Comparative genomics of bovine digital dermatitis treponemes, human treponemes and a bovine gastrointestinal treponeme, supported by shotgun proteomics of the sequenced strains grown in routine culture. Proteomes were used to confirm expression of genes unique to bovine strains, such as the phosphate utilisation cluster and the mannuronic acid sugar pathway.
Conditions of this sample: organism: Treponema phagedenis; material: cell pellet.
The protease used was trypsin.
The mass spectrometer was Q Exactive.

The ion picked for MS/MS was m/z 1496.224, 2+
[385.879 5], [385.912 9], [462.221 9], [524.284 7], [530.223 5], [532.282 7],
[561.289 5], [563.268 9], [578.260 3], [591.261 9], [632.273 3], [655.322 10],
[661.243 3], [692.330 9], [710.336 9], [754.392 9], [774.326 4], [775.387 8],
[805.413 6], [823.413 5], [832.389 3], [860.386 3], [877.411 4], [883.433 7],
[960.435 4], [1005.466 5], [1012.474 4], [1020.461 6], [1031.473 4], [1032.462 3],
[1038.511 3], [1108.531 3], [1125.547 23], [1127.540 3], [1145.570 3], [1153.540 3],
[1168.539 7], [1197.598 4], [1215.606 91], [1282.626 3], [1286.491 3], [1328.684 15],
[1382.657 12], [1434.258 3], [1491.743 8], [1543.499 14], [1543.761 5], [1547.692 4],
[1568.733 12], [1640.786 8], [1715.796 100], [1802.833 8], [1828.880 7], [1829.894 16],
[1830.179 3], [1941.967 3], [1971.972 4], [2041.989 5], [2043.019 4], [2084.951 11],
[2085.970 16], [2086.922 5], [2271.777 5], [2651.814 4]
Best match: VFISDESGNALGFYYLPGGAQLMVEEGK - highly likely, 90%
Formula: C136H203N31O43S
Calculated mass: 2990.4372 Da
Matched intensity: 28%
Bonds covered: 9 of 27
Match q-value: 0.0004
Measured neutral mass: 2990.433 Da
Stretches of unproven order: V1-N9, L11-Y14, P17-Q21, E25-K28
Peaks accounted for:
ion	m/z
y4	462.22
internal PGGAQL	524.28
y5	561.29
y6	692.33
y7	805.41
b10	1020.46
y12-H2O	1197.60
y12	1215.61
y13	1328.68
y14	1491.74
y18	1971.97
y19	2043.02
Another precursor seems to contribute: AYTNQADLATLLPAC(cam)YVSSQLFTAEDK/2 at m/z 1495.73, with y5 563.27, b5 578.26, y6 710.34, y7 823.41, y9 1038.51, y10 1125.55, y15 1715.80, y16 1828.88, y17 1941.97